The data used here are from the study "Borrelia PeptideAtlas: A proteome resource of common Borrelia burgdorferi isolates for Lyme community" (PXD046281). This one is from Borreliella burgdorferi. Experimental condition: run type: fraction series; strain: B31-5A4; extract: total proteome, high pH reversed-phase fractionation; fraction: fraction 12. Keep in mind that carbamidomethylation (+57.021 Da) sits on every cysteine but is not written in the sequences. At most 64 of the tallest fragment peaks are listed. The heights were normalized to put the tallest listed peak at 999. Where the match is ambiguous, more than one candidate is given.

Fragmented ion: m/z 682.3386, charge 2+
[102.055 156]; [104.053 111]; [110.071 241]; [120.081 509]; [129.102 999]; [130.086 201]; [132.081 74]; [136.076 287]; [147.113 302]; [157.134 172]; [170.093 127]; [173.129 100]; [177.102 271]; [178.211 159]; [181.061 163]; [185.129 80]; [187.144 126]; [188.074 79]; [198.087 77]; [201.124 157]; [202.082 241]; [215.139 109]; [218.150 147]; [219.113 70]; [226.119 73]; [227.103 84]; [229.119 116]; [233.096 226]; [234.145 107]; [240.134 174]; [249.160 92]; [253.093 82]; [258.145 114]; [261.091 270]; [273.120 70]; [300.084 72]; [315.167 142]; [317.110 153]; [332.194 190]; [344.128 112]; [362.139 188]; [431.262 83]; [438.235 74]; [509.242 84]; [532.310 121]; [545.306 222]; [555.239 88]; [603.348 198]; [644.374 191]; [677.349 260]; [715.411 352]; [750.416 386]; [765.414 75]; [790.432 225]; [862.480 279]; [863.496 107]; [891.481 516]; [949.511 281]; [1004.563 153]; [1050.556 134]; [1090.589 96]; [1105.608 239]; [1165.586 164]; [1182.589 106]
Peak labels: no assignments
Proposed sequence: no reliable match